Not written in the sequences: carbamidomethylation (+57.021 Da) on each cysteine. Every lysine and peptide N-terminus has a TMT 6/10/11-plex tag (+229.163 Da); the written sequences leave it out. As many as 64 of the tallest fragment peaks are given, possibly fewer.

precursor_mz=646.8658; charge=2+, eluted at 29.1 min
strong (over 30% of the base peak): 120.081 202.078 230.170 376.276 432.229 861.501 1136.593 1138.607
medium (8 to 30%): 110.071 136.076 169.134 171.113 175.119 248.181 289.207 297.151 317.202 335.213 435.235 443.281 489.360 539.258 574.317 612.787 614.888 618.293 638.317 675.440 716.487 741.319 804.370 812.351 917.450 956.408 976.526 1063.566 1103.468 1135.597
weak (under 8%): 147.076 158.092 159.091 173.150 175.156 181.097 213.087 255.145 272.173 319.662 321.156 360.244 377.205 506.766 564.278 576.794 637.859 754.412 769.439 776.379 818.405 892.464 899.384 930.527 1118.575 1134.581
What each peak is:
  376.276 y1
  489.360 y2
  675.440 y3
  861.501 y5
  976.526 y6
  317.202 b1
  432.229 b2
  618.293 b4
  804.370 b5
  917.450 b6
  289.207 a1
  776.379 a5
  637.859 precursor-H2O++
  159.091 imm(W)
  230.170 intact tag
Proposed sequence: SN(deam)GEWLK
Estimated confidence: 0.95
Chemical formula: C53[13C]8H95N11[15N]2O17; Monoisotopic mass: 1291.7178 Da; Explained intensity: 40%; From protein: DUF3324 domain-containing protein (EU348_01430, A0A411DHN5); Measured neutral mass: 1291.717 Da

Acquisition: The sample derives from Chryseobacterium sp. P567. The sample: strain: WX1; material: cells; time: 24 h; medium: doxycycline degradation medium. The enzyme used for digestion was trypsin. Mass spectrometer: Orbitrap Exploris 480. Fragmentation method: HCD.